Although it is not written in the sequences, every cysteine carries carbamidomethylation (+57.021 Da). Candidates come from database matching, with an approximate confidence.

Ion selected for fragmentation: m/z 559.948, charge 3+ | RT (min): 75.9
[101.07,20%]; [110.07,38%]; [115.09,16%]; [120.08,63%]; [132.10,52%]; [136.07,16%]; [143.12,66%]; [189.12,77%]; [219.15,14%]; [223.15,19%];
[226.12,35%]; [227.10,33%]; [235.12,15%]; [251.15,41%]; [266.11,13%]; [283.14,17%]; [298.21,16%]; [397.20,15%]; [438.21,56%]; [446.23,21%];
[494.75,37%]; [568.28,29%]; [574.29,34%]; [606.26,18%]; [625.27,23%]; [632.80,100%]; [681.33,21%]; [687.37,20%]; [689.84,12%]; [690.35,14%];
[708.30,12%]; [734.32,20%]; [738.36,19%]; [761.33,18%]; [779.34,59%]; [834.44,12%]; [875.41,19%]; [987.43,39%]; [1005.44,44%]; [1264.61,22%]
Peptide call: HLQMDIHIFEPQGI (prob. 0.99)
Share of listed intensity explained: 61%
Backbone bonds with an ion: 10 of 13
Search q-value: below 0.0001
Neutral mass: 1676.822 Da
Termini: one end was not made by the enzyme
Ions assigned:
101.07 imm. Q
110.07 imm. H
120.08 imm. F
132.10 y1
189.12 y2
223.15 a2
226.12 PQ internal
227.10 EP internal
251.15 b2
283.14 PQG internal
397.20 y4-NH3
438.21 b7++
494.75 b8++
568.28 b9++
625.27 b5
632.80 b10++
681.33 b11++
738.36 b6
875.41 b7
1264.61 b10

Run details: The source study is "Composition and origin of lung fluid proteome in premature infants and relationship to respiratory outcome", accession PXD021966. Sample from Homo sapiens. Experimental condition: material: tracheal aspirate; clinical group: intubated premature infant with lung injury. The digestion used trypsin. Acquired on Q Exactive with HCD.